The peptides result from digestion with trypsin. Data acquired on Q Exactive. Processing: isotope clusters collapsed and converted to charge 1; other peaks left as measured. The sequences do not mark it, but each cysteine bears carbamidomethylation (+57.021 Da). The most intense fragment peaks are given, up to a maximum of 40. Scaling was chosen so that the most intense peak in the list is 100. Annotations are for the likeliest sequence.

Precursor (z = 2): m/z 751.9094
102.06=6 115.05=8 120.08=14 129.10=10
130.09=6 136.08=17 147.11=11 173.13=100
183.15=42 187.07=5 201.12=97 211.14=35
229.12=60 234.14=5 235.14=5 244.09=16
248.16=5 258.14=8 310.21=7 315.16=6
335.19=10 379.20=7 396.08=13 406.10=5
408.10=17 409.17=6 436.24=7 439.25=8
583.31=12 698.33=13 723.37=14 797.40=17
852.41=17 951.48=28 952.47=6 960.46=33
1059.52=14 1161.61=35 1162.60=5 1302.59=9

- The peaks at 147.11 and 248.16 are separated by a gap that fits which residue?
  The residue mass of threonine (T) is 101.05, which matches the gap of 101.05.

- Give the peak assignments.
  y1 +K 147.11
y2 +T 248.16
y3 +M 379.20
y7 723.37
y8 +E 852.41
y9 +V 951.48
y11 +PI 1161.61
b2 +DI 229.12
b4 +LP 439.25
y1-H2O 129.10
y1-NH3 130.09
a2 201.12
int PIV 310.21
int PIVEGS 583.31
imm E 102.06

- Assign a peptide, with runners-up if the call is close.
  DILPIVEGSTVMTK, probability 99%

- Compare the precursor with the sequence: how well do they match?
  With a calculated m/z of 751.9104, the error comes to -1.3 ppm.

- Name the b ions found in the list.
  b2 and b4.

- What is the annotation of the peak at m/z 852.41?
  The ion observed at m/z 852.41 is y8. It represents the last 8 residues (EGSTVMTK), charge 1+.